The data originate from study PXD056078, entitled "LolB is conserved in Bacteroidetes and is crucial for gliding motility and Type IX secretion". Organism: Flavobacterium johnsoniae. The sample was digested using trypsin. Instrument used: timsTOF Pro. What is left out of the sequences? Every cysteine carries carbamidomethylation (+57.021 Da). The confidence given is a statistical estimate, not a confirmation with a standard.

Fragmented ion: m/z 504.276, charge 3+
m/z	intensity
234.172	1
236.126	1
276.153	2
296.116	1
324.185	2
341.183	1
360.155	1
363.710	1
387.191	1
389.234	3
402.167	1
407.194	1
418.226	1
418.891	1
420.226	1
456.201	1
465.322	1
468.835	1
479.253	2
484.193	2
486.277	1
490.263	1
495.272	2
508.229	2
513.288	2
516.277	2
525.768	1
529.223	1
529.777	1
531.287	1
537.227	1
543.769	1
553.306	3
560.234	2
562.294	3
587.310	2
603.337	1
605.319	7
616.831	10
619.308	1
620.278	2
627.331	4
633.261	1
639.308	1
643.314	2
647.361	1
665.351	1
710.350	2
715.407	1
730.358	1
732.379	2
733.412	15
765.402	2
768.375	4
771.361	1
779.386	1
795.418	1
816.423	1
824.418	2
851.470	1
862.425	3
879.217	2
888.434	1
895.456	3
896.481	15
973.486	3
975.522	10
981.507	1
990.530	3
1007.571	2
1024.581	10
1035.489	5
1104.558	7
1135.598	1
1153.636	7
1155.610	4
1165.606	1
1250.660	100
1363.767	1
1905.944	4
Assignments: y2 = 276.153, y3 = 389.234, b8-H2O(2+) = 495.272, y5-H2O = 587.310, y5 = 605.319, y10-H2O(2+) = 616.831, y6-H2O = 715.407, y6 = 733.412, y7 = 896.481, b8-NH3 = 990.530, b8 = 1007.571, y8 = 1024.581, b9-H2O = 1104.558, y9-H2O = 1135.598, y9 = 1153.636, y10 = 1250.660, y11 = 1363.767
Proposed peptides:
1) FIPEKYKTDLEK | 99%
Formula: C71H111N15O21
Calculated mass: 1509.8079 Da
Share of listed intensity explained: 61%
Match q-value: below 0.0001
Stretches of unproven order: E11-K12